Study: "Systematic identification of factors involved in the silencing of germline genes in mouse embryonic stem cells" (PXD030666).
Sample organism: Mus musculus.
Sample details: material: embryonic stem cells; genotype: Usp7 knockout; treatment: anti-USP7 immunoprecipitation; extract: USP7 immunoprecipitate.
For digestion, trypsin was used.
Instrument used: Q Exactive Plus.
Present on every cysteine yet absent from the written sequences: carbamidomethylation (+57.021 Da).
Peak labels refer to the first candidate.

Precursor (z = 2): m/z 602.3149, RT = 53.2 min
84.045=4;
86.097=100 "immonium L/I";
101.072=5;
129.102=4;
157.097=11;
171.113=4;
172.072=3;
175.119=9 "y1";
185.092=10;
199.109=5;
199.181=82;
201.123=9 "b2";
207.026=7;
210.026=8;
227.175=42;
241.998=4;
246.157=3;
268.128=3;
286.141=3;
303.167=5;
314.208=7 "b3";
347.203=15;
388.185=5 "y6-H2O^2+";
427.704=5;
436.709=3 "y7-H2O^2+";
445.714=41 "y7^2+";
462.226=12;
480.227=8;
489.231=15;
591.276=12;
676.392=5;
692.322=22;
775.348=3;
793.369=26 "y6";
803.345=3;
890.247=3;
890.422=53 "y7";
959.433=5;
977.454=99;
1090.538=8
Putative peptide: SLLPSESHRR and a sodium ion in place of a proton (+21.982 Da), position not fixed by the fragments
Probability correct: 40%
Runners-up: another sequence or form (confidence 60%)
Precursor neutral mass: 1202.615 Da